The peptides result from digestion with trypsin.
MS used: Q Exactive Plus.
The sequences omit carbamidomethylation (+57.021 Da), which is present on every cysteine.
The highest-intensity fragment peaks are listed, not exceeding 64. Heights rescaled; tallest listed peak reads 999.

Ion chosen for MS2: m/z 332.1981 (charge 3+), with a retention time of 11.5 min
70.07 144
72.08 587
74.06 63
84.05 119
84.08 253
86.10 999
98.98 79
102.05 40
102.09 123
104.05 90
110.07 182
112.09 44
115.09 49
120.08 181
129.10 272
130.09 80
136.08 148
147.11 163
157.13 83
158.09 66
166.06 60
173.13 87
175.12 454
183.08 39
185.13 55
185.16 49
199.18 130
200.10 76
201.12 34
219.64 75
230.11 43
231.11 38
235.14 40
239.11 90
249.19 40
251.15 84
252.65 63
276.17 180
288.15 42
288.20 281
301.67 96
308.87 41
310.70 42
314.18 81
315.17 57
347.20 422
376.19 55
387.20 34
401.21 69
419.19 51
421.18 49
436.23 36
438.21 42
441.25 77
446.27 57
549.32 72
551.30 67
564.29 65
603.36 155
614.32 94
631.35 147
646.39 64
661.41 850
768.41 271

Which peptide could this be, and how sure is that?
LIHGQVATR
Probability: 0.99

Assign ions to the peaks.
mz,ion
86.10,imm. L/I
72.08,imm. V
175.12,y1
347.20,y3
768.41,y7
110.07,imm. H
276.17,y2
631.35,y6
199.18,a2
84.05,imm. Q-NH3
614.32,y6-NH3
251.15,IH internal
441.25,y8 2+
549.32,b5
158.09,y1-NH3
74.06,imm. T
446.27,y4
376.19,y7-NH3 2+
112.09,imm. R-NH3
436.23,IHGQ internal

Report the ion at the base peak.
That peak, m/z 86.10, is imm. L/I: the immonium ion of leucine or isoleucine.